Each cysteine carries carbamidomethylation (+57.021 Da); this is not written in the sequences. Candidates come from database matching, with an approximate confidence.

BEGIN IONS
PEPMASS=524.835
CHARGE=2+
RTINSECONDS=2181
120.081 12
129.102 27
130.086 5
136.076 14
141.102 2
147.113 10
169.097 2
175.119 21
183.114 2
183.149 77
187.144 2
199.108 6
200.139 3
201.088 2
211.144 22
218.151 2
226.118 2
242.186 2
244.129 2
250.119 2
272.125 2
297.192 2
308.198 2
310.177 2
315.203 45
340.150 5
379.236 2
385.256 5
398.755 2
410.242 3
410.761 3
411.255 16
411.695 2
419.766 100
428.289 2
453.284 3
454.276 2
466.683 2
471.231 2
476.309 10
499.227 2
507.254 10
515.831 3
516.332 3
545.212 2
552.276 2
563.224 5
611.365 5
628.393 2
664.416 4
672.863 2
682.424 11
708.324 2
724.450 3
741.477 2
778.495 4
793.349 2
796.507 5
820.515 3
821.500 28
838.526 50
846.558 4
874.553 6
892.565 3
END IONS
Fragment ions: 175.119 (y1); 385.256 (y3); 628.393 (y5); 741.477 (y6); 838.526 (y7); 419.766 (y7++); 476.309 (y8++); 211.144 (b2); 308.198 (b3); 664.416 (b6); 874.553 (b8); 611.365 (y5-NH3); 724.450 (y6-NH3); 820.515 (y7-H2O); 821.500 (y7-NH3); 410.761 (y7-H2O++); 411.255 (y7-NH3++); 183.149 (a2); 846.558 (a8); 515.831 (precursor-H2O++); 454.276 (int PLSR); 516.332 (precursor-H2O++ iso1)
Putative peptide: PIPLSRPLR
Est. probability: 99%
Chemical formula: C48H85N15O11 | Theoretical neutral mass: 1047.6553 Da | Organism: Dicentrarchus labrax | Specificity: one end was not made by the enzyme

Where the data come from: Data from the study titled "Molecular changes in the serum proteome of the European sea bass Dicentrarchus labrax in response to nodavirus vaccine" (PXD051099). Taxon: Dicentrarchus labrax. Sample conditions: material: blood serum. The peptides result from digestion with trypsin. The measurements were made on Orbitrap Exploris 480.